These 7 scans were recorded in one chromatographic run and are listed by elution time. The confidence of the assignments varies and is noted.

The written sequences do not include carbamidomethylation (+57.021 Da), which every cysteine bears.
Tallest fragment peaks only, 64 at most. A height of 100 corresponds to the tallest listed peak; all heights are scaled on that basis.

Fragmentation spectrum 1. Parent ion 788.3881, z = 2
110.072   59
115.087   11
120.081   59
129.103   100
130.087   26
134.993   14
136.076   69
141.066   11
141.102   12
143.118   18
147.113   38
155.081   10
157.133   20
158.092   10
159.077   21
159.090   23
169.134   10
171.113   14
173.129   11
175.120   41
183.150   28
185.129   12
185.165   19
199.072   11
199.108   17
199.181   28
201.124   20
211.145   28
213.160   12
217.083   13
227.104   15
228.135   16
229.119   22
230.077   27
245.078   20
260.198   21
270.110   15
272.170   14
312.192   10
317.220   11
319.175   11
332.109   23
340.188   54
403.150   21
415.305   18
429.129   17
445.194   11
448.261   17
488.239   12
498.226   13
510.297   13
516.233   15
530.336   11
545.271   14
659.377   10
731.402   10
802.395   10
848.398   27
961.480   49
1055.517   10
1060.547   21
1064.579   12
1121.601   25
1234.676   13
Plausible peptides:
1) ASEDLVINS[Formyl]GNMGIK 85%
2) something unlisted 15%
Modified residues: formylation on S9; Elemental formula: C65H110N18O25S; Precursor mass error: +0.4 ppm; Bonds covered: 9 of 14; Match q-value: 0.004
Identified fragments:
110.072   59 (none)
115.087   11 (none)
120.081   59 (none)
129.103   100 (y1-H2O)
130.087   26 (y1-NH3)
134.993   14 (none)
136.076   69 (none)
141.066   11 (b2-H2O)
141.102   12 (none)
143.118   18 (none)
147.113   38 (y1)
155.081   10 (none)
157.133   20 (none)
158.092   10 (none)
159.077   21 (b2)
159.090   23 (none)
169.134   10 (none)
171.113   14 (none)
173.129   11 (none)
175.120   41 (none)
183.150   28 (none)
185.129   12 (none)
185.165   19 (none)
199.072   11 (none)
199.108   17 (none)
199.181   28 (none)
201.124   20 (none)
211.145   28 (none)
213.160   12 (none)
217.083   13 (none)
227.104   15 (none)
228.135   16 (none)
229.119   22 (none)
230.077   27 (none)
245.078   20 (none)
260.198   21 (y2)
270.110   15 (b3-H2O)
272.170   14 (none)
312.192   10 (none)
317.220   11 (y3)
319.175   11 (none)
332.109   23 (int SED)
340.188   54 (none)
403.150   21 (b4)
415.305   18 (none)
429.129   17 (none)
445.194   11 (int SEDL)
448.261   17 (y4)
488.239   12 (a5)
498.226   13 (b5-H2O)
510.297   13 (none)
516.233   15 (b5)
530.336   11 (none)
545.271   14 (none)
659.377   10 (none)
731.402   10 (none)
802.395   10 (none)
848.398   27 (y8)
961.480   49 (y9)
1055.517   10 (none)
1060.547   21 (y10)
1064.579   12 (none)
1121.601   25 (none)
1234.676   13 (none)

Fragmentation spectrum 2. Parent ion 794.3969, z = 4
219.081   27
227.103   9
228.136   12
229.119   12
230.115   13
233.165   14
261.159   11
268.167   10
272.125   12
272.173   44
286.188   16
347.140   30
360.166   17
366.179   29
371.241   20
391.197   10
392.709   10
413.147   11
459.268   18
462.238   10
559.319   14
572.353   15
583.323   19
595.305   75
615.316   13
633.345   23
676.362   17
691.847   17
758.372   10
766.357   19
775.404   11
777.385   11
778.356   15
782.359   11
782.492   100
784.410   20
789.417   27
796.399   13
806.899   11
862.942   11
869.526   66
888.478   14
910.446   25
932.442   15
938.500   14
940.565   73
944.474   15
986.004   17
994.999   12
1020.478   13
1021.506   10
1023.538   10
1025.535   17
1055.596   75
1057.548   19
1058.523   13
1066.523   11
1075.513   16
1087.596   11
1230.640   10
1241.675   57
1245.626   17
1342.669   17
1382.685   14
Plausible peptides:
1) VEHPAVYNLCTYLTQHGYHVTELGVDR with an M+3 precursor 99%
Modified residues: only the fixed ones; Elemental formula: C141H211N39O43S; Bonds covered: 15 of 26; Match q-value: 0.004; From protein: Cysteine desulfurase (nifS, Q1Q2D8); Residues: 97-123
Identified fragments:
219.081   27 (none)
227.103   9 (none)
228.136   12 (none)
229.119   12 (b2)
230.115   13 (none)
233.165   14 (none)
261.159   11 (none)
268.167   10 (int PAV)
272.125   12 (int GVD)
272.173   44 (none)
286.188   16 (none)
347.140   30 (none)
360.166   17 (none)
366.179   29 (b3)
371.241   20 (none)
391.197   10 (int YNL)
392.709   10 (none)
413.147   11 (none)
459.268   18 (none)
462.238   10 (none)
559.319   14 (y5)
572.353   15 (none)
583.323   19 (none)
595.305   75 (none)
615.316   13 (none)
633.345   23 (b6)
676.362   17 (none)
691.847   17 (y12++)
758.372   10 (none)
766.357   19 (none)
775.404   11 (none)
777.385   11 (none)
778.356   15 (none)
782.359   11 (none)
782.492   100 (none)
784.410   20 (none)
789.417   27 (y7)
796.399   13 (b7)
806.899   11 (none)
862.942   11 (y15++)
869.526   66 (none)
888.478   14 (y8)
910.446   25 (b8)
932.442   15 (none)
938.500   14 (none)
940.565   73 (none)
944.474   15 (y16++)
986.004   17 (y17-H2O++)
994.999   12 (y17++)
1020.478   13 (none)
1021.506   10 (none)
1023.538   10 (b9)
1025.535   17 (y9)
1055.596   75 (none)
1057.548   19 (none)
1058.523   13 (none)
1066.523   11 (none)
1075.513   16 (none)
1087.596   11 (none)
1230.640   10 (none)
1241.675   57 (none)
1245.626   17 (y11)
1342.669   17 (none)
1382.685   14 (y12)

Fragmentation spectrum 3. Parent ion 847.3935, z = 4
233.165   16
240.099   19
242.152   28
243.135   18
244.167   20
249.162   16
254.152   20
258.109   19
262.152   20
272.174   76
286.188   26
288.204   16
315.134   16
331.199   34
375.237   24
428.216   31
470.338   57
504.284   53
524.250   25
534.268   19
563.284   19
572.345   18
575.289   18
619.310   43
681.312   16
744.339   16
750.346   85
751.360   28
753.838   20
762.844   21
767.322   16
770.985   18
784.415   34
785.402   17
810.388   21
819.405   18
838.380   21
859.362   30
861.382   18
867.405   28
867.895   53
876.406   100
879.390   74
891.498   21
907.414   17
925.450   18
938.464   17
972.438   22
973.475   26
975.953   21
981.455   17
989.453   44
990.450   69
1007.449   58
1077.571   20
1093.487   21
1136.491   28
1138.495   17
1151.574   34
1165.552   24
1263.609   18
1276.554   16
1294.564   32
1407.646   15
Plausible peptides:
1) EGSLHGYDIVDNHSLNPEIGTEQEMDELSR with an M+2 precursor 99%
Modified residues: none; Elemental formula: C141H218N40O55S; Bonds covered: 16 of 29; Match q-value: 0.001; From protein: Malto-oligosyltrehalose synthase (treY, Q1Q1C4); Residues: 54-83
Identified fragments:
233.165   16 (none)
240.099   19 (int EQ-H2O)
242.152   28 (none)
243.135   18 (int EI)
244.167   20 (none)
249.162   16 (none)
254.152   20 (none)
258.109   19 (int EQ)
262.152   20 (y2)
272.174   76 (none)
286.188   26 (none)
288.204   16 (none)
315.134   16 (none)
331.199   34 (none)
375.237   24 (y3)
428.216   31 (none)
470.338   57 (none)
504.284   53 (y4)
524.250   25 (b5)
534.268   19 (none)
563.284   19 (none)
572.345   18 (none)
575.289   18 (none)
619.310   43 (y5)
681.312   16 (none)
744.339   16 (b7)
750.346   85 (y6)
751.360   28 (none)
753.838   20 (b14-H2O++)
762.844   21 (b14++)
767.322   16 (none)
770.985   18 (none)
784.415   34 (none)
785.402   17 (none)
810.388   21 (b15-H2O++)
819.405   18 (none)
838.380   21 (none)
859.362   30 (b8)
861.382   18 (y7-H2O)
867.405   28 (b16-H2O++)
867.895   53 (b16-NH3++)
876.406   100 (b16++)
879.390   74 (y7)
891.498   21 (none)
907.414   17 (none)
925.450   18 (none)
938.464   17 (none)
972.438   22 (b9)
973.475   26 (none)
975.953   21 (none)
981.455   17 (none)
989.453   44 (b18++)
990.450   69 (none)
1007.449   58 (y8)
1077.571   20 (none)
1093.487   21 (none)
1136.491   28 (y9)
1138.495   17 (none)
1151.574   34 (none)
1165.552   24 (none)
1263.609   18 (y22++)
1276.554   16 (y11-H2O)
1294.564   32 (y11)
1407.646   15 (y12)

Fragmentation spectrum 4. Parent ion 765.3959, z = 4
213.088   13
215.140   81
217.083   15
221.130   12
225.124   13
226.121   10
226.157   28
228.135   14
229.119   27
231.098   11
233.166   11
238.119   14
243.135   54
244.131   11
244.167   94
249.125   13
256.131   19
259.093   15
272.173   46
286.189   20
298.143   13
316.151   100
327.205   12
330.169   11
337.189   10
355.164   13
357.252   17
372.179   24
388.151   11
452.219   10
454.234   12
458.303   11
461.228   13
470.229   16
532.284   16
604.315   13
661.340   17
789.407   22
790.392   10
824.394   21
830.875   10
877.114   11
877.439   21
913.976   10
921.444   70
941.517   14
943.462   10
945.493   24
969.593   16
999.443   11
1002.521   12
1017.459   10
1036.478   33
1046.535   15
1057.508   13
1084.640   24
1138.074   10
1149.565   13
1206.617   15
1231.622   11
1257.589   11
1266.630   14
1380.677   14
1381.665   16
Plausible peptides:
1) SVELPASVDMDKVNAECKN[Deamidated]GVLEITLPK with an M+1 precursor 85%
2) something unlisted 15%
Modified residues: deamidation on N19; Elemental formula: C131H221N33O46S2; Bonds covered: 10 of 27
Identified fragments:
213.088   13 (none)
215.140   81 (none)
217.083   15 (none)
221.130   12 (none)
225.124   13 (none)
226.121   10 (none)
226.157   28 (y2-H2O)
228.135   14 (none)
229.119   27 (none)
231.098   11 (none)
233.166   11 (none)
238.119   14 (int PAS-H2O)
243.135   54 (none)
244.131   11 (none)
244.167   94 (y2)
249.125   13 (none)
256.131   19 (int PAS)
259.093   15 (none)
272.173   46 (none)
286.189   20 (y5++)
298.143   13 (b3-H2O)
316.151   100 (b3)
327.205   12 (none)
330.169   11 (none)
337.189   10 (none)
355.164   13 (none)
357.252   17 (y3)
372.179   24 (none)
388.151   11 (none)
452.219   10 (none)
454.234   12 (none)
458.303   11 (y4)
461.228   13 (none)
470.229   16 (int PASVD)
532.284   16 (none)
604.315   13 (none)
661.340   17 (none)
789.407   22 (none)
790.392   10 (none)
824.394   21 (none)
830.875   10 (none)
877.114   11 (y24+++)
877.439   21 (none)
913.976   10 (none)
921.444   70 (none)
941.517   14 (none)
943.462   10 (none)
945.493   24 (none)
969.593   16 (y9)
999.443   11 (none)
1002.521   12 (none)
1017.459   10 (none)
1036.478   33 (b19-NH3++)
1046.535   15 (none)
1057.508   13 (none)
1084.640   24 (y10)
1138.074   10 (y20++)
1149.565   13 (none)
1206.617   15 (none)
1231.622   11 (none)
1257.589   11 (none)
1266.630   14 (y23++)
1380.677   14 (none)
1381.665   16 (none)

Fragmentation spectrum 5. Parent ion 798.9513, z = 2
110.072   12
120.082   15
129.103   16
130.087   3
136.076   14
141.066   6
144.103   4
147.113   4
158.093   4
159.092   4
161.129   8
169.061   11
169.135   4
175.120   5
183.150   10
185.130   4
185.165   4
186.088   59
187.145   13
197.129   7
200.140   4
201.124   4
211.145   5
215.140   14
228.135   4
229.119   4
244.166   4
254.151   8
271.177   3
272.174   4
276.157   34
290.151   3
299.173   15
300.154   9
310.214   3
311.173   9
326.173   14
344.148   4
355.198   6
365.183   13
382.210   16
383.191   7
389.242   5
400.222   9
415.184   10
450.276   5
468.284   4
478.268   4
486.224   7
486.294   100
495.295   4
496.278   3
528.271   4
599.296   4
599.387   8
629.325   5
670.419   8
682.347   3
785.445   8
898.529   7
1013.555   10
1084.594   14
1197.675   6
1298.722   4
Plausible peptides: no peptide assigned

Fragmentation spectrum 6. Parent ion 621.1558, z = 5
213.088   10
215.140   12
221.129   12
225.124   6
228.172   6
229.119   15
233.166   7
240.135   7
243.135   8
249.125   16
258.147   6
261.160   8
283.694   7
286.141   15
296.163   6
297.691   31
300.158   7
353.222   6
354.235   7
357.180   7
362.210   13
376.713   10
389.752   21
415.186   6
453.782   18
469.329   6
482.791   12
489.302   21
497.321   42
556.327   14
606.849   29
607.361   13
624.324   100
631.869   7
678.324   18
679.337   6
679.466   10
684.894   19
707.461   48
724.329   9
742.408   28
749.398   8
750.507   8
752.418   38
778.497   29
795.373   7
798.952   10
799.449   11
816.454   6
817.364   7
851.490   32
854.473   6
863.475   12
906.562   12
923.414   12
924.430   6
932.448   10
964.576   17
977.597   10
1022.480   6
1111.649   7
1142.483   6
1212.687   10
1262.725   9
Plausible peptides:
1) IRGVAPLAQALDGIEIDGVTFLVKPGTGHR with an M+1 precursor 99%
Modified residues: none; Elemental formula: C139H230N40O40; Bonds covered: 17 of 29; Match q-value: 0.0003; From protein: 2,3-bisphosphoglycerate-independent phosphoglycerate mutase 1 (apgM1, Q1Q1J1); Residues: 117-146
Identified fragments:
213.088   10 (none)
215.140   12 (int IE-CO)
221.129   12 (int TF-CO)
225.124   6 (int IE-H2O)
228.172   6 (int VK)
229.119   15 (int LD)
233.166   7 (int FL-CO)
240.135   7 (int GVT-H2O)
243.135   8 (int IE)
249.125   16 (int TF)
258.147   6 (int GVT)
261.160   8 (int FL)
283.694   7 (none)
286.141   15 (int LDG)
296.163   6 (none)
297.691   31 (b6++)
300.158   7 (int ALD)
353.222   6 (int APLA)
354.235   7 (b7++)
357.180   7 (int ALDG)
362.210   13 (int TFL)
376.713   10 (y7++)
389.752   21 (b8++)
415.186   6 (int DGIE)
453.782   18 (b9++)
469.329   6 (a5)
482.791   12 (y9++)
489.302   21 (b10++)
497.321   42 (b5)
556.327   14 (y10++)
606.849   29 (y11++)
607.361   13 (none)
624.324   100 (y6)
631.869   7 (b13++)
678.324   18 (none)
679.337   6 (none)
679.466   10 (a7)
684.894   19 (y13++)
707.461   48 (b7)
724.329   9 (none)
742.408   28 (y14++)
749.398   8 (none)
750.507   8 (a8)
752.418   38 (y7)
778.497   29 (b8)
795.373   7 (none)
798.952   10 (y15++)
799.449   11 (y15++ isotope)
816.454   6 (none)
817.364   7 (none)
851.490   32 (y8)
854.473   6 (y16-H2O++)
863.475   12 (y16++)
906.562   12 (b9)
923.414   12 (none)
924.430   6 (none)
932.448   10 (none)
964.576   17 (y9)
977.597   10 (b10)
1022.480   6 (none)
1111.649   7 (y10)
1142.483   6 (none)
1212.687   10 (y11)
1262.725   9 (b13)

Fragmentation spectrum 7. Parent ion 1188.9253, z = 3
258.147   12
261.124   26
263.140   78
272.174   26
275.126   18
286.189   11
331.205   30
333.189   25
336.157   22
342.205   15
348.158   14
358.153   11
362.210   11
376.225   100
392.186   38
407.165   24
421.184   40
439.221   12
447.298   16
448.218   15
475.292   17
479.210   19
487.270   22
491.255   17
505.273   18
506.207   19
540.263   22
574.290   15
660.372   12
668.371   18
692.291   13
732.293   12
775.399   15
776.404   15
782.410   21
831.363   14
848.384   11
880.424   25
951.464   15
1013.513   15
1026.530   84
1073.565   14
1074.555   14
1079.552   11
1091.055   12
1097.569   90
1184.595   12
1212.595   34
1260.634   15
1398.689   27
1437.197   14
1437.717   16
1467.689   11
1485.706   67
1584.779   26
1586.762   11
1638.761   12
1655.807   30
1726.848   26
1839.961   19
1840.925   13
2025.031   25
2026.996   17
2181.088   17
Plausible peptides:
1) IVYVESPYMNWGVGQLAAVSWDAPFNKTYEK with an M+2 precursor 80%
2) IVYVESPYMN[Deamidated]WGVGQLAAVSWDAPFNKTYEK with an M+1 precursor 15%
Either deamidation, or the instrument picked a heavier isotope.
From protein: Hydrazine synthase subunit alpha (kuste2861, Q1Q0T2); Residues: 325-355
Identified fragments for the leading candidate:
258.147   12 (y2-H2O)
261.124   26 (int PY)
263.140   78 (int VY)
272.174   26 (none)
275.126   18 (none)
286.189   11 (none)
331.205   30 (none)
333.189   25 (none)
336.157   22 (none)
342.205   15 (none)
348.158   14 (int SPY)
358.153   11 (int NWG)
362.210   11 (int VYV)
376.225   100 (b3)
392.186   38 (int YVE)
407.165   24 (none)
421.184   40 (none)
439.221   12 (y3)
447.298   16 (a4)
448.218   15 (none)
475.292   17 (b4)
479.210   19 (none)
487.270   22 (int PFNK)
491.255   17 (int VYVE)
505.273   18 (none)
506.207   19 (int PYMN)
540.263   22 (y4)
574.290   15 (none)
660.372   12 (none)
668.371   18 (y5)
692.291   13 (int PYMNW)
732.293   12 (none)
775.399   15 (none)
776.404   15 (none)
782.410   21 (y6)
831.363   14 (none)
848.384   11 (none)
880.424   25 (none)
951.464   15 (none)
1013.513   15 (none)
1026.530   84 (y8)
1073.565   14 (none)
1074.555   14 (none)
1079.552   11 (y9-H2O)
1091.055   12 (y20++)
1097.569   90 (y9)
1184.595   12 (none)
1212.595   34 (y10)
1260.634   15 (none)
1398.689   27 (y11)
1437.197   14 (none)
1437.717   16 (none)
1467.689   11 (y12-H2O)
1485.706   67 (y12)
1584.779   26 (y13)
1586.762   11 (none)
1638.761   12 (y14-NH3)
1655.807   30 (y14)
1726.848   26 (y15)
1839.961   19 (y16)
1840.925   13 (none)
2025.031   25 (y18)
2026.996   17 (none)
2181.088   17 (y20)

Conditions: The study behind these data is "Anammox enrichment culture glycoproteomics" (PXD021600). Species in the dataset: Candidatus Kuenenia stuttgartensis and Candidatus Brocadia sapporoensis. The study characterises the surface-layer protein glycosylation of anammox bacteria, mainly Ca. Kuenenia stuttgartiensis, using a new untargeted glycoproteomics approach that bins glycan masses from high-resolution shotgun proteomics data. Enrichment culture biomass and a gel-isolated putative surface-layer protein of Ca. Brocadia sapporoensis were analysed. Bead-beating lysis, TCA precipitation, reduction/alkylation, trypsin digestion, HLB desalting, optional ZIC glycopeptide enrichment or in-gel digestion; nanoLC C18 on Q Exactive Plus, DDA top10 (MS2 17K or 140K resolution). Recorded for this sample: material: enrichment culture biomass. The digestion used trypsin. For these spectra the fragmentation method was HCD.